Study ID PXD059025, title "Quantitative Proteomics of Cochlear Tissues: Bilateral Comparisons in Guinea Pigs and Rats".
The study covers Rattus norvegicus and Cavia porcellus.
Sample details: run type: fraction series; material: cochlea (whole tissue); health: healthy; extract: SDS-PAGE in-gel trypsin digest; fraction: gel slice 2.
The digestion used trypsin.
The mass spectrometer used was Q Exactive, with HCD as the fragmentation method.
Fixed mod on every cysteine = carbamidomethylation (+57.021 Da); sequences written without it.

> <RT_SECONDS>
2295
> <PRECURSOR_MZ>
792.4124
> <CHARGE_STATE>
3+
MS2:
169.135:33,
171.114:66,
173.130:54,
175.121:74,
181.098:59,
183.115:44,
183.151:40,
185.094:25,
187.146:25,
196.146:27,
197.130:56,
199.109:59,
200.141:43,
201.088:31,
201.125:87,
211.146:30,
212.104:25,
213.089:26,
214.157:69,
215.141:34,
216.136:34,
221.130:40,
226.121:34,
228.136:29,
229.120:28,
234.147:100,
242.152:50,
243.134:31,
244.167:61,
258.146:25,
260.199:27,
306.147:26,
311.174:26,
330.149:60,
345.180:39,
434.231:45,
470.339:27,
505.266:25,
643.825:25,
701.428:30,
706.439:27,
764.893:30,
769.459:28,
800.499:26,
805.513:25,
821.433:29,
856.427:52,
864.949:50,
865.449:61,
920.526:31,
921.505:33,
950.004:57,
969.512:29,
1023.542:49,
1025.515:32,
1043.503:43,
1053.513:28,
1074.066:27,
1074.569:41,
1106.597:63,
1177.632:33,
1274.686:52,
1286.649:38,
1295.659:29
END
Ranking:
  MPTFGLSLLESRPSGPEAAAESK, high
Elemental formula: C103H167N27O35S | Mass error: +13.3 ppm | Backbone bonds with an ion: 12 of 22 | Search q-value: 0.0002 | Source protein: Periaxin (Prx, A6J9D2) | Precursor neutral mass: 2374.215 Da | Order taken from the database: M1-P2, L9-E10, S11-R12, P13-A18, A20-E21, S22-K23
Explained peaks: 234.147 is y2 +SK, 434.231 is y4 +AE, 505.266 is y5 +A, 1043.503 is y11, 1286.649 is y13 +SR, 643.825 is y13++, 764.893 is y15++ +LE, 821.433 is y16++ +L, 864.949 is y17++ +S, 921.505 is y18++ +L, 950.004 is y19++ +G, 1023.542 is y20++ +F, 1074.066 is y21++ +T, 330.149 is b3 +MPT, 216.136 is y2-H2O, 345.180 is y3-H2O, 1025.515 is y11-H2O, 856.427 is y17-NH3++, 258.146 is int. GLS, 306.147 is int. TFG, 865.449 is y17++ isotope, 1074.569 is y21++ isotope